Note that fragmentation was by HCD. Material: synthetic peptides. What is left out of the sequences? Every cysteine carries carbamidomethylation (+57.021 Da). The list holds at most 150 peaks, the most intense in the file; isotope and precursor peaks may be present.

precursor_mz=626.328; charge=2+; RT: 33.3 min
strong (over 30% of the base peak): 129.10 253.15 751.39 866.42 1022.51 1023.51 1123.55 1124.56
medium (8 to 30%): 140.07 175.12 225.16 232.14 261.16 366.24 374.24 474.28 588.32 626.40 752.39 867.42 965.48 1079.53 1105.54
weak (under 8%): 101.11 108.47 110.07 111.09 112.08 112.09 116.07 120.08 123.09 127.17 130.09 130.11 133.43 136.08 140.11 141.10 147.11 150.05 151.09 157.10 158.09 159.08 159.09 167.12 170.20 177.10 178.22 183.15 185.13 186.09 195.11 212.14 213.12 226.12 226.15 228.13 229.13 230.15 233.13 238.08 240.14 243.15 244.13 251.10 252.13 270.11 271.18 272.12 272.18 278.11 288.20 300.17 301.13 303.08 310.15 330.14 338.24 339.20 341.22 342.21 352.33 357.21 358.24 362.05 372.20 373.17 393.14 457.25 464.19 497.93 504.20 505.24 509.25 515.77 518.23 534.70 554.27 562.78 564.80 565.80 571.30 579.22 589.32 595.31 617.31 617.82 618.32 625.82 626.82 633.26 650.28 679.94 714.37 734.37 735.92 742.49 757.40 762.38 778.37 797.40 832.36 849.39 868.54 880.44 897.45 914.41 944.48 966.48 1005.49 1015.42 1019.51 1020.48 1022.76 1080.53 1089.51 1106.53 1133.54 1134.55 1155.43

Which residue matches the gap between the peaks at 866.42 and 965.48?
Between the peaks lies a gap of 99.06, matching valine (V), for which the residue mass is 99.07.

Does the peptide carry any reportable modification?
Nope.

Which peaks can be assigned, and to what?
175.12	y1
288.20	y2
474.28	y3
588.32	y4
751.39	y5
866.42	y6
965.48	y7
1022.51	y8
1123.55	y9
230.15	b2
778.37	b7
158.09	y1-NH3
271.18	y2-NH3
457.25	y3-NH3
571.30	y4-NH3
849.39	y6-NH3
1105.54	y9-H2O
212.14	b2-H2O
213.12	b2-NH3
101.11	a1
129.10	int. GV-CO
157.10	int. GV
159.08	int. TG
272.12	int. GVD
272.18	int. WL-CO
278.11	int. YN
300.17	int. WL
301.13	int. NW
373.17	int. TGVD
393.14	int. DYN
579.22	int. DYNW
112.09	Imm-R-NH3
136.08	Imm-Y
159.09	Imm-W
130.11	int. GV-CO isotope
752.39	y5 isotope
867.42	y6 isotope
966.48	y7 isotope
1023.51	y8 isotope
1106.53	y9-H2O isotope
1124.56	y9 isotope

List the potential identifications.
KTGVDYNWLR
Estimated confidence: very strong, 99%
Not ruled out: none close

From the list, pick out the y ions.
y1, y2, y3, y4, y5, y6, y7, y8 and y9.

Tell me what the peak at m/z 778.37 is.
m/z 778.37 is identified as b7, representing the first 7 residues (KTGVDYN), charge 1+.

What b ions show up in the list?
b2 and b7.